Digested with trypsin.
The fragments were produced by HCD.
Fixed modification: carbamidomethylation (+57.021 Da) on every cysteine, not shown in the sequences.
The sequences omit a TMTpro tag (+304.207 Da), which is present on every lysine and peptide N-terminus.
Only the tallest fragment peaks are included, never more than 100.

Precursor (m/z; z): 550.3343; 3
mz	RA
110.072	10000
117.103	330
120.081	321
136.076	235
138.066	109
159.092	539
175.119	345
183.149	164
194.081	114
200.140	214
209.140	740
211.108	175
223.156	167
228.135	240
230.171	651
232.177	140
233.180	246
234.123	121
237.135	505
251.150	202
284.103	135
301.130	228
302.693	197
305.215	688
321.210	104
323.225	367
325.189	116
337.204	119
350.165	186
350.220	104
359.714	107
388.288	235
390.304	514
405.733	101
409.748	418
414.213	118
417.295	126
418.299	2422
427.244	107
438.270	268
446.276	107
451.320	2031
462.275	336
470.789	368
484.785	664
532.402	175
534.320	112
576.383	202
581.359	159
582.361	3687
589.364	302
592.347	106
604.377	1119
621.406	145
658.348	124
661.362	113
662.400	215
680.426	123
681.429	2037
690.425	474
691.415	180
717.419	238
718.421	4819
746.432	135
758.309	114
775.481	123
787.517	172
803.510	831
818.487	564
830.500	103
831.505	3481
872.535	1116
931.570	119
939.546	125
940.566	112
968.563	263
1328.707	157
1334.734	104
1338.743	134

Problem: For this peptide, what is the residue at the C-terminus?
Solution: Lysine (K).

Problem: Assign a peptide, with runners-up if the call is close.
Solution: LWNLHVMK (99%)

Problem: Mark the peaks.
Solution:
ion	m/z
y1	451.32
y2	582.36
y3	681.43
y4	818.49
y4++	409.75
y5	931.57
b1	418.30
b2	604.38
b3	718.42
b4	831.51
b5	968.56
b5++	484.79
b6++	534.32
a1	390.30
a2	576.38
a3	690.43
a4	803.51
a5	940.57
NL-CO internal	200.14
HV-CO internal	209.14
LH-CO internal	223.16
NL internal	228.14
HV internal	237.14
LH internal	251.15
WN internal	301.13
LHV internal	350.22
WNL internal	414.21
imm(H)	110.07
imm(W)	159.09
whole tag	305.22

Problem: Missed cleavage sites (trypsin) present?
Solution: Zero.